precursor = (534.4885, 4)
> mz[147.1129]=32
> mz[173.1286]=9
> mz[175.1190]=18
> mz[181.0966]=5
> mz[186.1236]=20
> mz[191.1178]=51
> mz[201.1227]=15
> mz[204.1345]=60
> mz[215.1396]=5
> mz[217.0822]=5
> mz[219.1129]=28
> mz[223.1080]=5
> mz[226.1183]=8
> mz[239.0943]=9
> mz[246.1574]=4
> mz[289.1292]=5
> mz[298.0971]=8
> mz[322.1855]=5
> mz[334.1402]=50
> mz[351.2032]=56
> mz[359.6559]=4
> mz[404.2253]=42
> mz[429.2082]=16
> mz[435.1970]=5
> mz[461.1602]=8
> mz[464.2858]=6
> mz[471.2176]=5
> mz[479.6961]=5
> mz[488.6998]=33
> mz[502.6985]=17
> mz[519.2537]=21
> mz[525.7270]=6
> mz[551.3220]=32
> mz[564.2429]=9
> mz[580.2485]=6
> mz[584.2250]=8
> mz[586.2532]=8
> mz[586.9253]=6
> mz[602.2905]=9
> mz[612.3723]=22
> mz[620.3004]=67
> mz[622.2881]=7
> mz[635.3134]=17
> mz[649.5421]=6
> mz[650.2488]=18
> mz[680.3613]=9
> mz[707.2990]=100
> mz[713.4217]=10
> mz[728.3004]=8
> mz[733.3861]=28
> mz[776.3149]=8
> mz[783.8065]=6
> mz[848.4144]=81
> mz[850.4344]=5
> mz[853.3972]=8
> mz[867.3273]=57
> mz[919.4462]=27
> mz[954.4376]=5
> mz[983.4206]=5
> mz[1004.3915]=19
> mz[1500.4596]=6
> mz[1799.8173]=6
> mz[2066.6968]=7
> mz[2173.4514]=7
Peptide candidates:
1. [Acetyl]-TERYDC[Carbamidomethyl]HYC[Carbamidomethyl]KESLFGK (99%)
Modifications: acetylation on the N-terminus, carbamidomethylation on C6 and carbamidomethylation on C9
Formula: C92H135N25O30S2
Monoisotopic mass: 2133.9248 Da
Precursor error: +0.0 ppm
Backbone bonds with an ion: 11 of 15
Organism: Salmo salar
Observed mass: 2133.925 Da
Residues the ladder does not order: T1-R3, Y4-D5, C9-K10
Identified fragments:
> mz[147.1129]=32 y1
> mz[173.1286]=9 unassigned
> mz[175.1190]=18 unassigned
> mz[181.0966]=5 unassigned
> mz[186.1236]=20 y2-18
> mz[191.1178]=51 unassigned
> mz[201.1227]=15 unassigned
> mz[204.1345]=60 y2
> mz[215.1396]=5 unassigned
> mz[217.0822]=5 unassigned
> mz[219.1129]=28 unassigned
> mz[223.1080]=5 unassigned
> mz[226.1183]=8 unassigned
> mz[239.0943]=9 unassigned
> mz[246.1574]=4 unassigned
> mz[289.1292]=5 unassigned
> mz[298.0971]=8 unassigned
> mz[322.1855]=5 unassigned
> mz[334.1402]=50 unassigned
> mz[351.2032]=56 y3
> mz[359.6559]=4 unassigned
> mz[404.2253]=42 unassigned
> mz[429.2082]=16 b3
> mz[435.1970]=5 int(RYD)
> mz[461.1602]=8 int(C[Carbamidomethyl]HY)
> mz[464.2858]=6 y4
> mz[471.2176]=5 unassigned
> mz[479.6961]=5 unassigned
> mz[488.6998]=33 unassigned
> mz[502.6985]=17 b7(2+)
> mz[519.2537]=21 unassigned
> mz[525.7270]=6 unassigned
> mz[551.3220]=32 y5
> mz[564.2429]=9 int(ERYD)
> mz[580.2485]=6 unassigned
> mz[584.2250]=8 b8(2+)
> mz[586.2532]=8 unassigned
> mz[586.9253]=6 unassigned
> mz[602.2905]=9 unassigned
> mz[612.3723]=22 unassigned
> mz[620.3004]=67 unassigned
> mz[622.2881]=7 unassigned
> mz[635.3134]=17 unassigned
> mz[649.5421]=6 unassigned
> mz[650.2488]=18 unassigned
> mz[680.3613]=9 y6
> mz[707.2990]=100 b5
> mz[713.4217]=10 unassigned
> mz[728.3004]=8 b10(2+)
> mz[733.3861]=28 unassigned
> mz[776.3149]=8 unassigned
> mz[783.8065]=6 b11-18(2+)
> mz[848.4144]=81 unassigned
> mz[850.4344]=5 unassigned
> mz[853.3972]=8 unassigned
> mz[867.3273]=57 b6
> mz[919.4462]=27 unassigned
> mz[954.4376]=5 unassigned
> mz[983.4206]=5 unassigned
> mz[1004.3915]=19 b7
> mz[1500.4596]=6 unassigned
> mz[1799.8173]=6 unassigned
> mz[2066.6968]=7 unassigned
> mz[2173.4514]=7 unassigned

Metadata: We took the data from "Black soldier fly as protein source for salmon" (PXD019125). The analysed material came from Salmo salar. The study tested how diets with graded levels of black soldier fly larvae meal or paste, replacing part of the protein of a fishmeal and plant protein control diet, affect gut health, immune response and the skin mucus proteome of pre-smolt Atlantic salmon. Seven diets (two controls, three larvae meal levels, two larvae paste levels) were fed to triplicate tanks for seven weeks, and skin mucus from three fish per diet was analysed by label-free proteomics. Sample conditions: material: skin mucus; time: 7 weeks of feeding. For digestion, trypsin was used. MS/MS on Q Exactive, fragmentation by HCD.